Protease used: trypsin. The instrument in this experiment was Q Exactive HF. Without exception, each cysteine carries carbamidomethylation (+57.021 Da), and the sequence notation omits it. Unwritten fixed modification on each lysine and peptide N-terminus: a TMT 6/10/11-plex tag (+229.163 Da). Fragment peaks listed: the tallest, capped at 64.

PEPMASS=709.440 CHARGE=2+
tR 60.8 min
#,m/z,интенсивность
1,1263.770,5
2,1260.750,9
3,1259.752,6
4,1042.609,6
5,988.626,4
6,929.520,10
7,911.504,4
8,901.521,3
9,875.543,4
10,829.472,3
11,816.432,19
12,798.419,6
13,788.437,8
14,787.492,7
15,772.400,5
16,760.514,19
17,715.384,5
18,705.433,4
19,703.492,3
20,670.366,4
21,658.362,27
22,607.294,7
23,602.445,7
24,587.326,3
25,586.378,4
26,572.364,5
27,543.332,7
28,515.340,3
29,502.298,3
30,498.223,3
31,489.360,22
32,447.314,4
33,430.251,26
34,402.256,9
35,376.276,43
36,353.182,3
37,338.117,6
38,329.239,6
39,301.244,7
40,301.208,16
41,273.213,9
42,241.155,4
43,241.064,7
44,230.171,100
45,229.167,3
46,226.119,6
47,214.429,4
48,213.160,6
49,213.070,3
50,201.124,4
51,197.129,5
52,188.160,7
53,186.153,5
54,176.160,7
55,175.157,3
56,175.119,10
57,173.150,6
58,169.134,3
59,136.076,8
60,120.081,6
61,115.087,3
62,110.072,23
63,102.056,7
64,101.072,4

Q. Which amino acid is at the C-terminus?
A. Residue: lysine (K).

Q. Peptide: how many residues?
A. It contains 9 residues.

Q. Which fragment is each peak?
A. 376.276: y1+; 489.360: y2+; 602.445: y3+; 703.492: y4+; 760.514: y5+; 875.543: y6+; 988.626: y7+; 301.208: b1+; 430.251: b2+; 543.332: b3+; 658.362: b4+; 715.384: b5+; 816.432: b6+; 929.520: b7+; 1042.609: b8+; 798.419: b6-H2O+; 911.504: b7-H2O+; 273.213: a1+; 402.256: a2+; 515.340: a3+; 788.437: a6+; 901.521: a7+; 102.056: immonium E; 230.171: tag ion

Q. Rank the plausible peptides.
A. AELDGTILK (0.99)

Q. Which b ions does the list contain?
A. b1, b2, b3, b4, b5, b6, b7 and b8.

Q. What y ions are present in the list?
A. y1, y2, y3, y4, y5, y6 and y7.

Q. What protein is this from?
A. Paraspeckle component 1 (Pspc1, Q8R326), residues 134 to 142.

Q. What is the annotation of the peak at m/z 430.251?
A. m/z 430.251 is assigned as b2+, that is, the first 2 residues (AE), charge 1+.